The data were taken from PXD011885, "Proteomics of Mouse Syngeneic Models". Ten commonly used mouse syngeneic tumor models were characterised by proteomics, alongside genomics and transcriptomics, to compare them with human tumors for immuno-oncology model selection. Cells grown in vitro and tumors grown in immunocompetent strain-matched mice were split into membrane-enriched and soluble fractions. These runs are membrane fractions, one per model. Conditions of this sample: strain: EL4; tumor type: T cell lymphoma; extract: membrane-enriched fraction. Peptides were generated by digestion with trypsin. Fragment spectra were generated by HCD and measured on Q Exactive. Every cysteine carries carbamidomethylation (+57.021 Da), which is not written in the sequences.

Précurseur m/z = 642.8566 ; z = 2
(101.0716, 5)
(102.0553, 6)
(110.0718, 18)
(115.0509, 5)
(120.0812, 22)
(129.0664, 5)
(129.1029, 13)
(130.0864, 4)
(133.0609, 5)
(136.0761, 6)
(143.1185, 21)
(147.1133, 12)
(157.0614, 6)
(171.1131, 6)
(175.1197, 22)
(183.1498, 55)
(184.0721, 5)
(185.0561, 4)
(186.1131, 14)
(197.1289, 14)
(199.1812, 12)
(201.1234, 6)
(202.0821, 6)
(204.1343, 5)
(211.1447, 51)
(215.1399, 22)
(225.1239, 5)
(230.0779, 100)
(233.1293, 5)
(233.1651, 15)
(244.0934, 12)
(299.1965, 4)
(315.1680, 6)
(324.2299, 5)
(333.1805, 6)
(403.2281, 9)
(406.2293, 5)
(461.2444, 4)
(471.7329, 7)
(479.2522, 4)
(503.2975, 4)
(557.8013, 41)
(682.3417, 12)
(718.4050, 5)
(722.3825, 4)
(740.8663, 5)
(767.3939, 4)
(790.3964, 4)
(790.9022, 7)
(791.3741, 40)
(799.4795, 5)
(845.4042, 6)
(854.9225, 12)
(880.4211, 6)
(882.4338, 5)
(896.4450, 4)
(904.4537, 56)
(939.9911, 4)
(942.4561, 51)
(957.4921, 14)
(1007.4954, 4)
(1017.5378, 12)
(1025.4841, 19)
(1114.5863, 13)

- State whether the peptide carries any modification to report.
  No.

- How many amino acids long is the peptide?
  The peptide is 12 residues long.

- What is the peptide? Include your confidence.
  #1 AVPLLGCIQEGK (99%)

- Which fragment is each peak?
  101.0716 imm(Q)
102.0553 imm(E)
129.1029 y1-H2O
130.0864 y1-NH3
143.1185 a2
147.1133 y1
171.1131 b2
204.1343 y2
315.1680 y3-H2O
324.2299 int(PLL)
333.1805 y3
461.2444 y4
557.8013 y10++
791.3741 y7
904.4537 y8
1017.5378 y9
1114.5863 y10

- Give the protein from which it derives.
  Sp110 nuclear body protein (Sp110, Q8BVK9), residues 180 to 191.

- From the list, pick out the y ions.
  y1, y2, y3, y4, y7, y8, y9 and y10.

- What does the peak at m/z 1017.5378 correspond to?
  m/z 1017.5378 = y9; the last 9 residues (LLGCIQEGK), charge 1+.